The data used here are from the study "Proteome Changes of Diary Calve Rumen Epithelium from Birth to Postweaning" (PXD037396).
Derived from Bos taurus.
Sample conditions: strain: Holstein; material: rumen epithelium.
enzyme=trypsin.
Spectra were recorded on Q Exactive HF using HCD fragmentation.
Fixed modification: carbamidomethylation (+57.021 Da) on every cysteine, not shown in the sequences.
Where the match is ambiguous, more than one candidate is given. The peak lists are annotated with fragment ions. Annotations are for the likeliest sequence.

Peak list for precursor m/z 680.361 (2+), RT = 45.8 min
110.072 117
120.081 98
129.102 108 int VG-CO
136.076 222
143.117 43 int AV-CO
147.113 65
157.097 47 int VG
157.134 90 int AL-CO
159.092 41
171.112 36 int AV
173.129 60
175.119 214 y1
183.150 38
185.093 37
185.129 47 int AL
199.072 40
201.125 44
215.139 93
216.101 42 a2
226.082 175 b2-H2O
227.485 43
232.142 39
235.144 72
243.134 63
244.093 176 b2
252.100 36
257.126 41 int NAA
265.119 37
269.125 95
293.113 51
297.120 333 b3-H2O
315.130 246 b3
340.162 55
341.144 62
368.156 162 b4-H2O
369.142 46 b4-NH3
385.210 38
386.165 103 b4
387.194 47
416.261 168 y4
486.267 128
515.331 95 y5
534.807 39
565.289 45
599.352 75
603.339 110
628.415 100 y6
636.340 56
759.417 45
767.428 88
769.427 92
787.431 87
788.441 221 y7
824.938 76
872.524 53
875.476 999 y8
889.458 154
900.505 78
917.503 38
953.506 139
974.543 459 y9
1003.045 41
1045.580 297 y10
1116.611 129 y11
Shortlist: {"ENAAVSCLVGALR": 0.90}
Elemental formula: C56H98N18O19S
Calculated monoisotopic mass: 1358.6976 Da
Bond coverage: 9 of 12
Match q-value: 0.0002
Taxon: Bos taurus
Order not fixed by the main ion series: E1-N2, G10-L12